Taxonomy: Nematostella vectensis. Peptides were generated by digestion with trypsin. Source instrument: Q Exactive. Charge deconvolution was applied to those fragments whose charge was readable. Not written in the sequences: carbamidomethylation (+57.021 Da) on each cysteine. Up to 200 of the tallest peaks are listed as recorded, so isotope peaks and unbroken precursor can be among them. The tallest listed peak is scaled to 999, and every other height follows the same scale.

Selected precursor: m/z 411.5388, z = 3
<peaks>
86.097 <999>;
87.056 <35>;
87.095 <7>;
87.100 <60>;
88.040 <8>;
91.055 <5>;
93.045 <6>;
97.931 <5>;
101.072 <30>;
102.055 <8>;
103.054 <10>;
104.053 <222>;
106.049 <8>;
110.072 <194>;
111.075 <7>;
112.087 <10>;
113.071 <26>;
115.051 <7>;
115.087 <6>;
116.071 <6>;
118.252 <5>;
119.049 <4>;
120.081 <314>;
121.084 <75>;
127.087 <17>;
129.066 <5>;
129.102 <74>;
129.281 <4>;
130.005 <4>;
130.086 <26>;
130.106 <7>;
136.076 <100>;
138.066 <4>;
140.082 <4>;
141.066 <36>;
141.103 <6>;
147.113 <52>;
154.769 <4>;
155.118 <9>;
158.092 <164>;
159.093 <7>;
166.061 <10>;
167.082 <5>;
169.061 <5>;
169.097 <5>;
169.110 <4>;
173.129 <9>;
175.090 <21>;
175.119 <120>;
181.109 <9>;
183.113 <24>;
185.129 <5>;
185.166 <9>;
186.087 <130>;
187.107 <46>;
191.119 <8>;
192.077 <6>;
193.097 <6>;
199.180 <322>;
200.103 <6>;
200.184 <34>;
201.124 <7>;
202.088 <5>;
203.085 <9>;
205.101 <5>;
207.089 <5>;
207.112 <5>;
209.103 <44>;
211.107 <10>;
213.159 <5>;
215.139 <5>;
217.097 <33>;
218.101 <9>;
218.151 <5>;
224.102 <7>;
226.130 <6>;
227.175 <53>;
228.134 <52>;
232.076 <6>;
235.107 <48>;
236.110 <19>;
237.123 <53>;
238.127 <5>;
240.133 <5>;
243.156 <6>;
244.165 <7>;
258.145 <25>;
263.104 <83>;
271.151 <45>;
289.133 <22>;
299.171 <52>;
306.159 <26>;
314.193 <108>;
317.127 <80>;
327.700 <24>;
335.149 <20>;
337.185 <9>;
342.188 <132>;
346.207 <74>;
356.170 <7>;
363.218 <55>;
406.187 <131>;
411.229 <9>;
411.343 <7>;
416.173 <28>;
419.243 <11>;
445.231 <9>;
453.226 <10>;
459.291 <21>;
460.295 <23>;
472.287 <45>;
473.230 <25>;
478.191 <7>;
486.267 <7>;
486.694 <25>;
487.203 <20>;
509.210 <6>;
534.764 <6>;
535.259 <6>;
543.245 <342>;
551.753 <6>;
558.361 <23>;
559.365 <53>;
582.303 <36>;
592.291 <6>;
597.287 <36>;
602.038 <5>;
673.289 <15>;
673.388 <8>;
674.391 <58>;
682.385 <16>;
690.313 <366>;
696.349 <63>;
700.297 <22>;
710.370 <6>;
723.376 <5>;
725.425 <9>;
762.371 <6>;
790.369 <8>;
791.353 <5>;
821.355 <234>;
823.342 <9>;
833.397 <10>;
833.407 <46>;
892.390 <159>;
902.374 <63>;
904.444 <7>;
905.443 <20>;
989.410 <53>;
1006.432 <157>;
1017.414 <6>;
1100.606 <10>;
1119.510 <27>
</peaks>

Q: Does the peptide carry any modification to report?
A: No, nothing to report.

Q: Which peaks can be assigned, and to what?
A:
ion	m/z
y1 +R	175.12
y2 +C	335.15
y3 +A	406.19
y4 +H	543.25
y5 +F	690.31
y6 +M	821.36
y7 +A	892.39
y8 +N	1006.43
y9 +I	1119.51
b2 +II	227.18
y1-NH3	158.09
y5-NH3	673.29
y8-NH3	989.41
y9-NH3++	551.75
a2	199.18
internal AM-CO	175.09
internal HA-CO	181.11
internal NA	186.09
internal AM	203.09
internal HA	209.10
internal IN	228.13
internal AC	232.08
internal INA	299.17
internal NAM	317.13
internal FHA	356.17
internal MFH	416.17
Imm-L/I	86.10
Imm-N	87.06
Imm-M	104.05
Imm-H	110.07
Imm-R-NH3	112.09
Imm-F	120.08
Imm-L/I M+1	87.10
Imm-H M+1	111.08
Imm-F M+1	121.08
a2 M+1	200.18

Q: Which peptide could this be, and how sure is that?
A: IINAMFHACR [99%]

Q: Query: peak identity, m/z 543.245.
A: At m/z 543.245 the ion is y4, which denotes the last 4 residues (HACR), charge 1+.